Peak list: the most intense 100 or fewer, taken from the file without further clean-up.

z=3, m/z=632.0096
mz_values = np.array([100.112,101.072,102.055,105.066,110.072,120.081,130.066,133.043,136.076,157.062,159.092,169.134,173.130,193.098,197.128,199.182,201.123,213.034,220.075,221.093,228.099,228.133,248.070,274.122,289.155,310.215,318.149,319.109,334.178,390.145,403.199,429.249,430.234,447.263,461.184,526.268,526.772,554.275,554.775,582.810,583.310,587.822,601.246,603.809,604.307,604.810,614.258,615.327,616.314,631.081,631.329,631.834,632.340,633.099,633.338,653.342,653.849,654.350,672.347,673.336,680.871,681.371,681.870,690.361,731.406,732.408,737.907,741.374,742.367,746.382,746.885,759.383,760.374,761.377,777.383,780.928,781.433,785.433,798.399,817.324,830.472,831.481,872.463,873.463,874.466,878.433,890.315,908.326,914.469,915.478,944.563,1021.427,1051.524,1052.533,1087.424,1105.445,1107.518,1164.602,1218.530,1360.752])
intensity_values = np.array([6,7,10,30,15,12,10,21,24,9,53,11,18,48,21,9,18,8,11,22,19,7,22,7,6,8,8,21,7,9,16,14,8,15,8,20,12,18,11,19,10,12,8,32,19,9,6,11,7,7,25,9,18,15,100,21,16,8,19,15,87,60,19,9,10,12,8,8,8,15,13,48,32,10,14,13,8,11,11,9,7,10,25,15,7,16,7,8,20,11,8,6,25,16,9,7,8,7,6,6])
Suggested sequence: GYISIPVIHEQNVTRPA
Reliability: confident
PTMs: none
Molecular formula: C85H136N24O25
Precursor error: -2.0 ppm
Matched intensity: 31%
Bond coverage: 7 of 16
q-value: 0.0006
Protein: BAG family molecular chaperone regulator 3 (BAG3, O95817)
Position in protein: 204-220
Species: Homo sapiens
Neutral mass: 1893.007 Da
What each peak is: 101.072: imm. Q | 102.055: imm. E | 110.072: imm. H | 136.076: imm. Y | 193.098: a2 | 221.093: b2 | 310.215: int IPV | 334.178: b3 | 403.199: b4-H2O | 526.268: y9++ | 526.772: y9++ 13C | 582.810: y10++ | 583.310: y10++ 13C | 680.871: y12++ | 681.371: y12++ 13C | 681.870: y12++ 13C2 | 780.928: y14++ | 781.433: y14++ 13C | 785.433: y7 | 914.469: y8 | 915.478: y8 13C | 1051.524: y9 | 1052.533: y9 13C | 1164.602: y10 | 1360.752: y12

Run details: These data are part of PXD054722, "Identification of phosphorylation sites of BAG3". This sample is of Homo sapiens origin. Peptides were generated by digestion with trypsin. For these measurements the instrument was Q Exactive and fragmentation was done by HCD.